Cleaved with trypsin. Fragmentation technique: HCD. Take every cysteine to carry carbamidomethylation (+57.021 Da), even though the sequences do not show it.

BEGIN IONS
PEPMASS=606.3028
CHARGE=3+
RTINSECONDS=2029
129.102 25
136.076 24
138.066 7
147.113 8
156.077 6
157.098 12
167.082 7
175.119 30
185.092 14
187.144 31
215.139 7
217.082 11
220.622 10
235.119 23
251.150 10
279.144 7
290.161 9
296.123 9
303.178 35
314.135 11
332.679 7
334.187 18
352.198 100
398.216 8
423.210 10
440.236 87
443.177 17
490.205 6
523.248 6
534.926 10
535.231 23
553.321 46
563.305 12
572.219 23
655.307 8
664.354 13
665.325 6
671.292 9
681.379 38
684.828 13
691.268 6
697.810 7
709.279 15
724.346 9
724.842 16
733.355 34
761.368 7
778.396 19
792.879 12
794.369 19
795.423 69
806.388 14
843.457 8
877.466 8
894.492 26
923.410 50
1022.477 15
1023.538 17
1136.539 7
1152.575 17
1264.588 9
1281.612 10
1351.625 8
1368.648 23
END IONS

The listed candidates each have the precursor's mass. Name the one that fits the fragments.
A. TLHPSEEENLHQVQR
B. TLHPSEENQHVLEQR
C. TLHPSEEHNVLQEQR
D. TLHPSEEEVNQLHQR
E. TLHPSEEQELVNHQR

D
Count of matched b and y ions: 15 for A, 12 for B, 13 for C, 22 for D and 14 for E.

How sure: confident, 99%
Assignments:
m/z 352.198: b3
m/z 440.236: y3
m/z 795.423: y6
m/z 923.410: b8
m/z 553.321: y4
m/z 681.379: y5
m/z 303.178: y2
m/z 733.355: y12^2
m/z 187.144: a2
m/z 175.119: y1
m/z 894.492: y7
m/z 572.219: int. PSEEE
m/z 235.119: int. HP
m/z 1368.648: y11
m/z 794.369: b7
m/z 778.396: y6-17
m/z 334.187: b3-18
m/z 443.177: int. PSEE
m/z 1152.575: y9
m/z 1023.538: y8
m/z 724.842: y12-17^2
m/z 1022.477: b9
m/z 185.092: int. PS
m/z 664.354: y5-17
m/z 684.828: y11^2
m/z 792.879: y13-18^2
m/z 157.098: int. PS-28
m/z 314.135: int. PSE
m/z 217.082: int. SE
m/z 1281.612: y10
m/z 534.926: y13^3
m/z 220.622: y3^2
m/z 251.150: int. LH
m/z 423.210: y3-17
m/z 671.292: int. PSEEEV
m/z 296.123: int. PSE-18
m/z 724.346: y12-18^2
m/z 1264.588: b11
m/z 1351.625: y11-17
m/z 877.466: y7-17
m/z 398.216: y6^2
m/z 332.679: y5-17^2
m/z 215.139: b2
m/z 167.082: int. PS-18
m/z 665.325: b6